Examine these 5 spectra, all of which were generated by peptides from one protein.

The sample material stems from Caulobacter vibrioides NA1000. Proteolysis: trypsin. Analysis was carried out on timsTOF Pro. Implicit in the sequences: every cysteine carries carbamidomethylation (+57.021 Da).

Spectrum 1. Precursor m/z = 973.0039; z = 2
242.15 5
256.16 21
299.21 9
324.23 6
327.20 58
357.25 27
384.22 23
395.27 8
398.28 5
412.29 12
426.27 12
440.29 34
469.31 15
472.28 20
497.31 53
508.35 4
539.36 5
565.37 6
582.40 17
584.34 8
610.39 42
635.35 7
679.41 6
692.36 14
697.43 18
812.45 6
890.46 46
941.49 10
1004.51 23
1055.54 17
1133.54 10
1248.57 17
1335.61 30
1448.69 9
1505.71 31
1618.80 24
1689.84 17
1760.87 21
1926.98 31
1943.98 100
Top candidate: AIAALGLSDENPTGYDPLK
Assignment confidence: 0.99
Ions assigned:
242.15 5 ALG internal
256.16 21 b3
299.21 9 a4
324.23 6 ?
327.20 58 b4
357.25 27 y3
384.22 23 ?
395.27 8 ?
398.28 5 ?
412.29 12 a5
426.27 12 ?
440.29 34 b5
469.31 15 a6
472.28 20 y4
497.31 53 b6
508.35 4 ?
539.36 5 ?
565.37 6 ?
582.40 17 a7
584.34 8 ?
610.39 42 b7
635.35 7 y5
679.41 6 b8-18
692.36 14 y6
697.43 18 b8
812.45 6 b9
890.46 46 y8
941.49 10 b10
1004.51 23 y9
1055.54 17 b11
1133.54 10 y10
1248.57 17 y11
1335.61 30 y12
1448.69 9 y13
1505.71 31 y14
1618.80 24 y15
1689.84 17 y16
1760.87 21 y17
1926.98 31 ?
1943.98 100 ?

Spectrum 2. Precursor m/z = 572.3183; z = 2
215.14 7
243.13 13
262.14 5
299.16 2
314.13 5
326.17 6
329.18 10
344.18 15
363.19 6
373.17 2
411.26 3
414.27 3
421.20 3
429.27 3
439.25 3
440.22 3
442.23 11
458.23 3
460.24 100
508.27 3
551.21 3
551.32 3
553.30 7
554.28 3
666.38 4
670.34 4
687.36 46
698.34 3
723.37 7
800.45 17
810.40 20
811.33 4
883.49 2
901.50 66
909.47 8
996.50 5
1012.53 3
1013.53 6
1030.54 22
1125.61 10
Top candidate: IETINIPTDK
Assignment confidence: 0.99
Ions assigned:
215.14 7 a2
243.13 13 b2
262.14 5 y2
299.16 2 ?
314.13 5 PTD internal
326.17 6 b3-18
329.18 10 TIN internal
344.18 15 b3
363.19 6 y3
373.17 2 ?
411.26 3 ?
414.27 3 ?
421.20 3 ?
429.27 3 ?
439.25 3 b4-18
440.22 3 ?
442.23 11 y4-18
458.23 3 ETIN internal
460.24 100 y4
508.27 3 ?
551.21 3 ?
551.32 3 ?
553.30 7 b5-18
554.28 3 b5-17
666.38 4 b6-18
670.34 4 y6-17
687.36 46 y6
698.34 3 ?
723.37 7 ?
800.45 17 y7
810.40 20 ?
811.33 4 ?
883.49 2 y8-18
901.50 66 y8
909.47 8 ?
996.50 5 ?
1012.53 3 y9-18
1013.53 6 ?
1030.54 22 y9
1125.61 10 ?

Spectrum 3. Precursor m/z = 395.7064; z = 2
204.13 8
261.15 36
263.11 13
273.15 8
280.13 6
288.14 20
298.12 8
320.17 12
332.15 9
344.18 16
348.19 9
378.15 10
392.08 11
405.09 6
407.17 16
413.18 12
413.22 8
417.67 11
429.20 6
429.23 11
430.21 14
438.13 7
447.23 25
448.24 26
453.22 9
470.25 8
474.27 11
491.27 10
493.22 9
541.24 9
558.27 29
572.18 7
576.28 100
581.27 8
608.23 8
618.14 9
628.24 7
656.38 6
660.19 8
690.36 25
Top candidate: TIEWGGK
Assignment confidence: 0.98
Ions assigned:
204.13 8 y2
261.15 36 y3
263.11 13 ?
273.15 8 ?
280.13 6 y5-17^2
288.14 20 ?
298.12 8 ?
320.17 12 ?
332.15 9 ?
344.18 16 b3
348.19 9 ?
378.15 10 ?
392.08 11 ?
405.09 6 ?
407.17 16 ?
413.18 12 ?
413.22 8 ?
417.67 11 ?
429.20 6 ?
429.23 11 ?
430.21 14 y4-17
438.13 7 ?
447.23 25 y4
448.24 26 ?
453.22 9 ?
470.25 8 ?
474.27 11 ?
491.27 10 ?
493.22 9 ?
541.24 9 ?
558.27 29 y5-18
572.18 7 ?
576.28 100 y5
581.27 8 ?
608.23 8 ?
618.14 9 ?
628.24 7 ?
656.38 6 ?
660.19 8 ?
690.36 25 ?

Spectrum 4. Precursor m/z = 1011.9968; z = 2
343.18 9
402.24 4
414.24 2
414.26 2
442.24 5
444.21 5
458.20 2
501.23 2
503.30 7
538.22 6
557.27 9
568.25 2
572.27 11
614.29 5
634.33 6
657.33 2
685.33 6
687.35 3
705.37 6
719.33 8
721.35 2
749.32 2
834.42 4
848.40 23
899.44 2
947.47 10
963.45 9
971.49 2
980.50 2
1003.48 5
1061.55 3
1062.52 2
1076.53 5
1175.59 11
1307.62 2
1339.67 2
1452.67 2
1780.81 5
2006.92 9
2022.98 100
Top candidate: VGWVDGAYVLNPTLDEM(+15.99)K
Assignment confidence: 0.99
Ions assigned:
343.18 9 b3
402.24 4 ?
414.24 2 ?
414.26 2 ?
442.24 5 b4
444.21 5 ?
458.20 2 ?
501.23 2 ?
503.30 7 ?
538.22 6 y4
557.27 9 b5
568.25 2 ?
572.27 11 ?
614.29 5 b6
634.33 6 ?
657.33 2 a7
685.33 6 b7
687.35 3 ?
705.37 6 ?
719.33 8 ?
721.35 2 ?
749.32 2 ?
834.42 4 ?
848.40 23 b8
899.44 2 y8-64
947.47 10 b9
963.45 9 y8
971.49 2 ?
980.50 2 ?
1003.48 5 precursor-17^2
1061.55 3 ?
1062.52 2 ?
1076.53 5 y9
1175.59 11 y10
1307.62 2 ?
1339.67 2 ?
1452.67 2 ?
1780.81 5 ?
2006.92 9 ?
2022.98 100 precursor
Looks chimeric with: SGVAEGAFENDLEAMTQVR (2+), giving b5 444.21, b6 501.23, y4 503.30, b7 572.27, y5 634.33, y6 705.37, b8 719.33, y7 834.42, y16 1780.81

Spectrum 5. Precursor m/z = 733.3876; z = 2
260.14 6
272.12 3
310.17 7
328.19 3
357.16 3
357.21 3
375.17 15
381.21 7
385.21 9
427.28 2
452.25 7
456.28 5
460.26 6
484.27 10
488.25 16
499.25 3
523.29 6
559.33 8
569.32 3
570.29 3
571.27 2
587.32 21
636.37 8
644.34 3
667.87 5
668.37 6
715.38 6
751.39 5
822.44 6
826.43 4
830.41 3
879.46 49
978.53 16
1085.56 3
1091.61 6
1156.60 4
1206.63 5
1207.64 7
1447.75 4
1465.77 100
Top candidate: MKDLVGADIAAAYK
Assignment confidence: 0.99
Ions assigned:
260.14 6 b2
272.12 3 ?
310.17 7 y2
328.19 3 DLV internal
357.16 3 b3-18
357.21 3 KDL internal
375.17 15 b3
381.21 7 y3
385.21 9 DLVG internal
427.28 2 ?
452.25 7 y4
456.28 5 KDLV internal
460.26 6 a4
484.27 10 ?
488.25 16 b4
499.25 3 b10-17^2
523.29 6 y5
559.33 8 a5
569.32 3 ?
570.29 3 b5-17
571.27 2 ?
587.32 21 b5
636.37 8 y6
644.34 3 b6
667.87 5 y13^2
668.37 6 ?
715.38 6 b7
751.39 5 y7
822.44 6 y8
826.43 4 ?
830.41 3 b8
879.46 49 y9
978.53 16 y10
1085.56 3 b11
1091.61 6 y11
1156.60 4 b12
1206.63 5 y12
1207.64 7 ?
1447.75 4 ?
1465.77 100 precursor

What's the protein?
Polyribonucleotide nucleotidyltransferase (pnp, B8GWZ0).

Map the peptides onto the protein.
TIEWGGK (8-14), VGWVDGAYVLNPTLDEMK (154-171), MKDLVGADIAAAYK (245-258), AIAALGLSDENPTGYDPLK (276-294), IETINIPTDK (557-566).

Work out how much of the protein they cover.
The coverage comes to 68 of 712 residues, or 10%.